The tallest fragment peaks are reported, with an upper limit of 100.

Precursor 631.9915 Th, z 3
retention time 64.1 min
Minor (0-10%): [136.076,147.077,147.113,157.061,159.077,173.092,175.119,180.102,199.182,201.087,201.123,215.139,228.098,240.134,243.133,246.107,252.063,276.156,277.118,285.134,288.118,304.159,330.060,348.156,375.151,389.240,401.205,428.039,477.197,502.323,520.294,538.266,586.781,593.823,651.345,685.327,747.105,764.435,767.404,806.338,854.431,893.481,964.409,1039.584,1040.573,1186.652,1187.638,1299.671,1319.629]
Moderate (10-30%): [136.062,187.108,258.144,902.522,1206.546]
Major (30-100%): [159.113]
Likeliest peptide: SVSSAEFFHGTLELLEK (prob. 99%)
Chemical formula: C86H132N20O28
Explained intensity: 67%
Bond coverage: 9 of 16
Precursor neutral mass: 1892.953 Da
Order not fixed by the main ion series: S1-V2, A5-F7, G10-E13
Peak labels: y1 147.113 | int(SA) 159.077 | a2 159.113 | int(AE-CO) 173.092 | b2 187.108 | int(AE) 201.087 | int(TL) 215.139 | int(SSA-H2O) 228.098 | int(LE) 243.133 | int(SSA) 246.107 | y2-H2O 258.144 | y2 276.156 | int(EF) 277.118 | int(FH) 285.134 | int(SAE) 288.118 | int(AEF) 348.156 | int(SSAE) 375.151 | y3 389.240 | int(GTLE) 401.205 | y4 502.323 | y9++ 520.294 | y10++ 593.823 | y13++ 767.404 | y15++ 854.431 | y8 902.522 | y9 1039.584 | y10 1186.652

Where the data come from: Digestion was done with trypsin.